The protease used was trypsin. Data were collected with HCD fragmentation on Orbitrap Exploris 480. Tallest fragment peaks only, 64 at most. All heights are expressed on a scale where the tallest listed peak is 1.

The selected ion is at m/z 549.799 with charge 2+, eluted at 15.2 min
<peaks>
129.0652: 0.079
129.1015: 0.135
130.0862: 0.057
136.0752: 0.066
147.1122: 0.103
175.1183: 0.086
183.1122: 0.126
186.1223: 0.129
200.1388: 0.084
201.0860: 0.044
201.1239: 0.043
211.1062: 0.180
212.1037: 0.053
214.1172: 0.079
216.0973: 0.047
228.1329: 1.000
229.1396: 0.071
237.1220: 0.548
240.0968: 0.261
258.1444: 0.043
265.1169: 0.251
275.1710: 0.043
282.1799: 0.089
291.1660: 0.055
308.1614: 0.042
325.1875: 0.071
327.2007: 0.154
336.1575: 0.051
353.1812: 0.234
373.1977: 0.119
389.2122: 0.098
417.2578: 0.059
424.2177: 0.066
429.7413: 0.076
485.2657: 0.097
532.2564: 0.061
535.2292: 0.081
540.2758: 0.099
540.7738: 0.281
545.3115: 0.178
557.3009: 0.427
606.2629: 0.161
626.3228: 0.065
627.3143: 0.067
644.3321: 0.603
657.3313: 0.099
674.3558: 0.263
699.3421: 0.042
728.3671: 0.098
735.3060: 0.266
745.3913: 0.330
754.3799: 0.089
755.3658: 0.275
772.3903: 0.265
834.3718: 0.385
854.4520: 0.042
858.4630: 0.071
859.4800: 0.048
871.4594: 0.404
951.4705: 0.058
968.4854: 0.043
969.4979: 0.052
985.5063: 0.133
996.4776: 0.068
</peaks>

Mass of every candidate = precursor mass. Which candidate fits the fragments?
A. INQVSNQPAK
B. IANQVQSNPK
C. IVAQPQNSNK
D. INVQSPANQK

Which one? D, INVQSPANQK. Totals of matched b and y ions: 6 for A, 2 for B, 2 for C and 10 for D.

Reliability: 0.99
Assigned peaks: y1 +K (147.1122); y2 +Q (275.1710); y3 +N (389.2122); y5 +PA (557.3009); y6 +S (644.3321); y7 +Q (772.3903); y8 +V (871.4594); y9 +N (985.5063); b2 +IN (228.1329); b3 +V (327.2007); y1-H2O (129.1015); y1-NH3 (130.0862); y2-NH3 (258.1444); y5-NH3 (540.2758); y6-H2O (626.3228); y7-H2O (754.3799); y7-NH3 (755.3658); b2-NH3 (211.1062); a2 (200.1388); int NV-CO (186.1223); int NV (214.1172); int QS (216.0973)